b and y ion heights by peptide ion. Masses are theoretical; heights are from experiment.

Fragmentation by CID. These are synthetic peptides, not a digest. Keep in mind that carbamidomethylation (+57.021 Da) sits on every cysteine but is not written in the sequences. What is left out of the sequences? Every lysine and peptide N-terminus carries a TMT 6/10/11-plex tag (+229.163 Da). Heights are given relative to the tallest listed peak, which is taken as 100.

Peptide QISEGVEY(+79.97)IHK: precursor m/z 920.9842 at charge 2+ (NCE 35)
358.229	63	b1+
376.276	93	y1+
471.313	48	b2+
513.335	61	y2+
558.345	26	b3+
626.419	24	y3+
642.315	7	y8++
685.831	6	y9++
687.387	78	b4+
733.350	13	b10++
742.373	10	y10++
744.409	28	b5+
843.477	90	b6+
869.448	36	y4+
972.520	35	b7+
998.491	17	y5+
1097.559	6	y6+
1154.581	100	y7+
1215.550	32	b8+
1283.623	4	y8+
1328.634	34	b9+
1370.656	66	y9+
1465.693	64	b10+
1483.740	43	y10+

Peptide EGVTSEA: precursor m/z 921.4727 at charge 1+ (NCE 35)
359.213	24	b1+
416.234	25	b2+
515.303	57	b3+
563.267	1	y6+
616.350	40	b4+
703.382	38	b5+
832.425	100	b6+

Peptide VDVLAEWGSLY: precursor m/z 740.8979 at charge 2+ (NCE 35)
295.165	19	y2+
439.219	19	y4+
543.334	6	b3+
625.298	50	y5+
656.418	12	b4+
727.455	25	b5+
754.341	6	y6+
825.378	6	y7+
856.498	100	b6+
1042.577	38	b7+
1099.599	12	b8+
1186.631	25	b9+

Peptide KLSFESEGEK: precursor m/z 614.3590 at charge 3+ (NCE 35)
294.218	10	b1++
350.760	12	b2++
376.276	26	y1+
394.276	26	b3++
454.232	20	y6++
467.810	18	b4++
505.318	9	y2+
532.331	100	b5++
562.340	67	y3+
575.847	40	b6++
587.428	7	b1+
627.824	2	y9++
640.369	57	b7++
668.879	20	b8++
691.382	16	y4+
700.512	3	b2+
733.401	31	b9++
778.414	45	y5+
787.544	4	b3+
907.457	12	y6+
934.613	3	b4+
1054.525	8	y7+
1063.655	6	b5+
1141.557	6	y8+
1150.687	2	b6+
1254.641	4	y9+
1279.730	2	b7+
1465.794	1	b9+

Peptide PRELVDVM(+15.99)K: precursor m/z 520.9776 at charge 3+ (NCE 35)
242.166	1	b2++
306.687	4	b3++
311.693	1	y3++
363.229	3	b4++
376.276	8	y1+
412.763	5	b5++
470.277	100	b6++
593.329	3	b8++
622.380	15	y3+
737.406	2	y4+
824.519	2	b5+
939.546	2	b6+

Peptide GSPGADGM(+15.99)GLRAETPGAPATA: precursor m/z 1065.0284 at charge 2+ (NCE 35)
359.193	6	y4+
374.224	6	b2+
528.298	1	b4+
584.304	16	y7+
599.335	6	b5+
685.352	9	y8+
714.362	100	b6+
722.856	4	b13++
771.383	3	b7+
773.380	4	b14++
821.906	2	b15++
829.894	2	y18++
850.417	4	b16++
878.420	3	y19++
885.936	34	b17++
918.419	2	b8+
921.936	1	y20++
934.462	4	b18++
969.981	10	b19++
975.440	3	b9+
1020.505	18	b20++
1041.532	6	y11+
1088.524	2	b10+
1154.616	2	y12+
1211.638	4	y13+
1244.625	3	b11+
1315.663	2	b12+
1415.695	71	y15+
1444.705	9	b13+
1530.722	4	y16+
1545.753	12	b14+
1755.833	6	y19+
1770.864	9	b17+

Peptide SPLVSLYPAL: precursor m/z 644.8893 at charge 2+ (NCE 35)
300.192	52	y3+
414.255	3	b2+
463.255	11	y4+
527.339	1	b3+
576.339	1	y5+
626.407	8	b4+
663.371	3	y6+
713.440	2	b5+
826.524	15	b6+
989.587	100	b7+